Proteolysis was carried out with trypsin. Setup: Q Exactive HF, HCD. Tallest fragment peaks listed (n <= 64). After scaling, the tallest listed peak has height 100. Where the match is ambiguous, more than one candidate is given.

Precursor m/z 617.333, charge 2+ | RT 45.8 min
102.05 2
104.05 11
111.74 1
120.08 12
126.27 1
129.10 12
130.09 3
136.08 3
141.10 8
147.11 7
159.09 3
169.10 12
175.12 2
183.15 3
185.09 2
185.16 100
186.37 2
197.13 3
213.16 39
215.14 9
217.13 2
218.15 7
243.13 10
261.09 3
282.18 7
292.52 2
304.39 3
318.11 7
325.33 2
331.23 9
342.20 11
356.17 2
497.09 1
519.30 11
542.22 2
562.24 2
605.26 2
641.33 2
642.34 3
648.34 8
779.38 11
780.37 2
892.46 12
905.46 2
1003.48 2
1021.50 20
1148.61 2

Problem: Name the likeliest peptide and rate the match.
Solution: VIELMEGMLAK (99%)

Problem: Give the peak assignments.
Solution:
185.16,a2
213.16,b2
1021.50,y9
892.46,y8
129.10,y1-H2O
779.38,y7
342.20,b3
519.30,y5
104.05,immonium M
243.13,IE internal
215.14,IE-CO internal
331.23,y3
648.34,y6
147.11,y1
218.15,y2
318.11,MEG internal
261.09,ME internal
130.09,y1-NH3
102.05,immonium E

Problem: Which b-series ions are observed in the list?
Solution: b2 and b3.